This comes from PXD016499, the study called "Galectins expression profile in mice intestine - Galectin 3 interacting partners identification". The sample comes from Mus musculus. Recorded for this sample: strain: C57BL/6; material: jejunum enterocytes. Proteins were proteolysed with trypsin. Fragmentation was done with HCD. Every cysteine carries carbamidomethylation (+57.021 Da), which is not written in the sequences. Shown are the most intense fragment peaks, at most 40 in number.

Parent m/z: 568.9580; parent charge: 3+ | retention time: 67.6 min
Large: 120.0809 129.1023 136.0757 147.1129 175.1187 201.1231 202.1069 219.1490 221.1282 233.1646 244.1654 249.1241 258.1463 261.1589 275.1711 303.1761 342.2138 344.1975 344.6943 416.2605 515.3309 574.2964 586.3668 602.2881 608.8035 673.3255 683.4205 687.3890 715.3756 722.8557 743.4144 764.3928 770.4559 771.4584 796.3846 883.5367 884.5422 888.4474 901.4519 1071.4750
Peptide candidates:
  LFVEDSIHDQFVQK, 99%
Modified residues: none | Elemental formula: C78H117N19O24 | Calculated mass: 1703.8519 Da | Precursor mass error: +0.2 ppm | Intensity explained: 37% | Bond coverage: 8 of 13 | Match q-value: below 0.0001 | From protein: Cytosolic 10-formyltetrahydrofolate dehydrogenase (Aldh1l1, Q8R0Y6) | Species: Mus musculus | Observed mass: 1703.852 Da | Order taken from the database: D5-I7, D9-V12
Peak identities: 120.0809 F immonium; 233.1646 a2; 722.8557 y12^2; 342.2138 b3-18; 901.4519 y7; 129.1023 y1-18; 261.1589 b2; 147.1129 y1; 673.3255 y11^2; 258.1463 y2-17; 608.8035 y10^2; 796.3846 y13^2; 764.3928 y6; 275.1711 y2